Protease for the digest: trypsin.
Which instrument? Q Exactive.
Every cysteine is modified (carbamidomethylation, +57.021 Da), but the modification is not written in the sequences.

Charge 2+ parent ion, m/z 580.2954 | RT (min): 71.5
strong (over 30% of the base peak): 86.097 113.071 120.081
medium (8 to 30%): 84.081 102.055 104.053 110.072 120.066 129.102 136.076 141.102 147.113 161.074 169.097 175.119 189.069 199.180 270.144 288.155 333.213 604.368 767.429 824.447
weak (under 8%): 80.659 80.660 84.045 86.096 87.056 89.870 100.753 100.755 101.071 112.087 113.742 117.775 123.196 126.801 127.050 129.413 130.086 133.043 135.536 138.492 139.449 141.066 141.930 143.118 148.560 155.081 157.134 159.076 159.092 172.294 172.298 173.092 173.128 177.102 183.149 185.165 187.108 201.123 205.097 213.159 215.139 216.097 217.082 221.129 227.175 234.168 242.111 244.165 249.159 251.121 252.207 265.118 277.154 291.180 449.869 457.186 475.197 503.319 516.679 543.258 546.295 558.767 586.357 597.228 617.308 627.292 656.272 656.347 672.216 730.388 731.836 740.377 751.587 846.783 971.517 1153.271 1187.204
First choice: GMFGYTGLSVK - confident, 99%
Modified residues: none | Formula: C53H82N12O15S | Calculated monoisotopic mass: 1158.5743 Da | Matched intensity: 59% | Residues the ladder does not order: G1-M2, G7-L8, S9-V10
Fragment assignments: imm F at 120.081, imm L/I at 86.097, imm Y at 136.076, internal SV-H2O at 169.097, a2 at 161.074, y1-H2O at 129.102, y1 at 147.113, imm K-NH3 at 84.081, y6 at 604.368, y8 at 824.447, y7 at 767.429, imm M at 104.053, b2 at 189.069, y3 at 333.213, y1-NH3 at 130.086, y9 at 971.517, internal LS at 201.123, internal FG at 205.097, internal SV at 187.108, internal FG-CO at 177.102, y5 at 503.319, internal YT at 265.118, internal LS-CO at 173.128, internal TG-H2O at 141.066, internal TG at 159.076, y6-H2O at 586.357